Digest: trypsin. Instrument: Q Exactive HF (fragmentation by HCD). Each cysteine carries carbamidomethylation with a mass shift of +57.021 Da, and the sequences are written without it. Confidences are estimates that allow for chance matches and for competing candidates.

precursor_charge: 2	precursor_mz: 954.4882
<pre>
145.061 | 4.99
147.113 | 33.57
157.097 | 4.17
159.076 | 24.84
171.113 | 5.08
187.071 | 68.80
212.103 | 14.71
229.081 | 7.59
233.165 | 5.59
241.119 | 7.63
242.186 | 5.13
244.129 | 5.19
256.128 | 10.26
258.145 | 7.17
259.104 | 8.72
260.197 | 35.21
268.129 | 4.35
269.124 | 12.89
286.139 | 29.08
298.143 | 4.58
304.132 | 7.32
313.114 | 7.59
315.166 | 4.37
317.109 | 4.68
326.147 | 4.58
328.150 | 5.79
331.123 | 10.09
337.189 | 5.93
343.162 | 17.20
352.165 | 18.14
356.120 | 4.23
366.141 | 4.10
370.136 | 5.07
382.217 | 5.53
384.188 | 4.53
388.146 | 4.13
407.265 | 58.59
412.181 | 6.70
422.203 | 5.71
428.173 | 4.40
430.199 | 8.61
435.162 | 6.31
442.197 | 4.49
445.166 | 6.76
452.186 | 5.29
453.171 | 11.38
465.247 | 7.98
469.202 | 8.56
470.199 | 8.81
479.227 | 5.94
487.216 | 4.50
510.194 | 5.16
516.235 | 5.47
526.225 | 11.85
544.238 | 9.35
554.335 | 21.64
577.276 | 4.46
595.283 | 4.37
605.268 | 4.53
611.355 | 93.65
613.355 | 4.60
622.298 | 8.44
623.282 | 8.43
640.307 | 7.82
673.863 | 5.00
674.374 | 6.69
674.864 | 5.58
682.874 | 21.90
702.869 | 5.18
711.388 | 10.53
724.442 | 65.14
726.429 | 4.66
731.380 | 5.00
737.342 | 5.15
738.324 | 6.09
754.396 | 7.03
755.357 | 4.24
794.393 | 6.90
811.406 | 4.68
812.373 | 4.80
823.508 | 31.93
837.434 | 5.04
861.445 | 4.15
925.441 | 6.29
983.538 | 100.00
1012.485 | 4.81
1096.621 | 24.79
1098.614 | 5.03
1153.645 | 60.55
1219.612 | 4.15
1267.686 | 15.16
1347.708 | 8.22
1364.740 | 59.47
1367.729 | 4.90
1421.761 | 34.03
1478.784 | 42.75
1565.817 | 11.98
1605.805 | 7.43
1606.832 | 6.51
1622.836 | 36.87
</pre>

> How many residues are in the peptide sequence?
19 amino acid residues.

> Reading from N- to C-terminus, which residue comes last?
K, that is, lysine.

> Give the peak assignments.
* 145.061 = int. GS
* 147.113 = y1
* 157.097 = int. VG
* 159.076 = a2
* 171.113 = int. AV
* 187.071 = b2
* 212.103 = int. PN
* 242.186 = y2-H2O
* 244.129 = int. VGS
* 258.145 = a3
* 259.104 = int. GSGG
* 260.197 = y2
* 268.129 = b3-H2O
* 269.124 = int. GPN
* 286.139 = b3
* 315.166 = a4
* 326.147 = int. GGPN
* 343.162 = b4
* 352.165 = int. GFF
* 407.265 = y3
* 412.181 = b5-H2O
* 465.247 = int. LGFF
* 469.202 = b6-H2O
* 487.216 = b6
* 526.225 = b7-H2O
* 544.238 = b7
* 554.335 = y4
* 611.355 = y5
* 623.282 = b8-H2O
* 682.874 = y12++
* 702.869 = y13-NH3++
* 711.388 = y13++
* 724.442 = y6
* 731.380 = y14-NH3++
* 823.508 = y7
* 925.441 = b11
* 983.538 = y8
* 1096.621 = y9
* 1153.645 = y10
* 1267.686 = y11
* 1347.708 = y12-NH3
* 1364.740 = y12
* 1421.761 = y13
* 1478.784 = y14
* 1565.817 = y15
* 1605.805 = y16-NH3
* 1622.836 = y16

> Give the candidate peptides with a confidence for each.
1. DAVGSGGPNGLCVLGFFLK (99%)

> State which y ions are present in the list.
y1, y2, y3, y4, y5, y6, y7, y8, y9, y10, y11, y12, y13, y14, y15 and y16.